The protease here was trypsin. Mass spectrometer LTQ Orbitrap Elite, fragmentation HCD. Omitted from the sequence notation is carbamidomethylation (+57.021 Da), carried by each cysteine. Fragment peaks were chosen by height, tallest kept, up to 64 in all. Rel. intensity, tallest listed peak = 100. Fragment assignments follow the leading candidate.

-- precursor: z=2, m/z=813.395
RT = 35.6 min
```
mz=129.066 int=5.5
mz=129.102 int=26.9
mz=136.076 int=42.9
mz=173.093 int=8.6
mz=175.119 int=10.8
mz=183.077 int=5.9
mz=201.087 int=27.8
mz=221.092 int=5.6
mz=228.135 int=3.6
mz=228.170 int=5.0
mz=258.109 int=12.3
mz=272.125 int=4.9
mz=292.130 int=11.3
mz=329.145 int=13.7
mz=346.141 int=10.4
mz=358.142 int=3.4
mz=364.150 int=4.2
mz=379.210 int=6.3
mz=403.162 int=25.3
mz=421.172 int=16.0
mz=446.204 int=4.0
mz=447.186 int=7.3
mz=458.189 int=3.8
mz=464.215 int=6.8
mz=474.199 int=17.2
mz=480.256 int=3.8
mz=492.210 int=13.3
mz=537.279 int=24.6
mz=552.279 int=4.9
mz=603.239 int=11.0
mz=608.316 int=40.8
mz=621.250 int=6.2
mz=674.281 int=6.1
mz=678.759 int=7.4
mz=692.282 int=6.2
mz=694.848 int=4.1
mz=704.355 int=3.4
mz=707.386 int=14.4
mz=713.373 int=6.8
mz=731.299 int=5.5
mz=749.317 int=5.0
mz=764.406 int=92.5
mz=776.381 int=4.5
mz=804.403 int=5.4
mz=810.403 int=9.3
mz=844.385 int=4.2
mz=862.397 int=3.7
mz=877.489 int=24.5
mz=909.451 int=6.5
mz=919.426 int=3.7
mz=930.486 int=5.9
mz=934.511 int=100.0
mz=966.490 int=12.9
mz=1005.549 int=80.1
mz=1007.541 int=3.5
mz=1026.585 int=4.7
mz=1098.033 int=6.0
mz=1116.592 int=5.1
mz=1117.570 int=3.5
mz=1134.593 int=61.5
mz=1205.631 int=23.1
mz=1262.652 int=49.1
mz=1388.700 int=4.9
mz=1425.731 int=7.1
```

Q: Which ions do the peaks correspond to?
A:
- 175.119: y1 +R
- 379.210: y3 +GF
- 480.256: y4 +T
- 537.279: y5 +G
- 608.316: y6 +A
- 707.386: y7 +V
- 764.406: y8 +G
- 877.489: y9 +L
- 934.511: y10 +G
- 1005.549: y11 +A
- 1134.593: y12 +E
- 1205.631: y13 +A
- 1262.652: y14 +G
- 201.087: b2 +EA
- 364.150: b3 +Y
- 421.172: b4 +G
- 492.210: b5 +A
- 621.250: b6 +E
- 749.317: b8 +AG
- 862.397: b9 +L
- 1117.570: y12-NH3
- 704.355: y15-H2O++
- 183.077: b2-H2O
- 346.141: b3-H2O
- 403.162: b4-H2O
- 474.199: b5-H2O
- 603.239: b6-H2O
- 674.281: b7-H2O
- 731.299: b8-H2O
- 844.385: b9-H2O
- 173.093: a2
- 464.215: a5
- 804.403: precursor-H2O++
- 129.066: internal GA
- 221.092: internal YG
- 228.135: internal GLG
- 258.109: internal GAE
- 272.125: internal AEA
- 292.130: internal AYG
- 329.145: internal GAEA
- 136.076: immonium Y

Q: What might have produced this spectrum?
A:
1. EAYGAEAGLGVAGTGFR (almost certain, 99%)

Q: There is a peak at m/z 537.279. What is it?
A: The peak at m/z 537.279 is the ion y5, which here means the last 5 residues (GTGFR), charge 1+.

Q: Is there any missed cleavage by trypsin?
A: None present.

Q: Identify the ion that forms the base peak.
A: The peak at m/z 934.511 comes from y10, that is, the last 10 residues (GLGVAGTGFR), charge 1+.